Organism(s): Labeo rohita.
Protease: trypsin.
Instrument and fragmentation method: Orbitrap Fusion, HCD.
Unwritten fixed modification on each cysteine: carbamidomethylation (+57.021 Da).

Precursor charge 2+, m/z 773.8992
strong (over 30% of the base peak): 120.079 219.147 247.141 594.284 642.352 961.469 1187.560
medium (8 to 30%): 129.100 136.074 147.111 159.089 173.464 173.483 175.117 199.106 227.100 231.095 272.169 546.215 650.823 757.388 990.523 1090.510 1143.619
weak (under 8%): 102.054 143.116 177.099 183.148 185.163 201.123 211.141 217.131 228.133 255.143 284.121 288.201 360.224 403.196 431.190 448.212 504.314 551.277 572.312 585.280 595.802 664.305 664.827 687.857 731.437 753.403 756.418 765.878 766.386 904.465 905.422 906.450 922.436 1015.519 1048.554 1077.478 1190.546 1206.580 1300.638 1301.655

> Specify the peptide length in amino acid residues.
Residues: 14.

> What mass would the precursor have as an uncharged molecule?
1545.784 Da, from (m/z − 1.00728) × 2.

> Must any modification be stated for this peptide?
No modification to report.

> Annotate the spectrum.
- 175.117: y1
- 272.169: y2
- 642.352: y6
- 757.388: y7
- 961.469: y9
- 1090.510: y10
- 1187.560: y11
- 594.284: y11++
- 1300.638: y12
- 650.823: y12++
- 247.141: b2
- 360.224: b3
- 905.422: b8
- 255.143: y2-NH3
- 585.280: y11-H2O++
- 219.147: a2
- 183.148: IP-CO internal
- 199.106: PE-CO internal
- 211.141: IP internal
- 227.100: PE internal
- 284.121: PEG internal
- 431.190: PEGF internal
- 546.215: PEGFD internal
- 102.054: immonium E
- 120.079: immonium F

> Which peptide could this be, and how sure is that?
FVIPEGFDPSSVPR 0.99

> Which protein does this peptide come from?
ferroxidase (ROHU_016660, A0A498NJB5), residues 484 to 497 (shared; other genes: 2).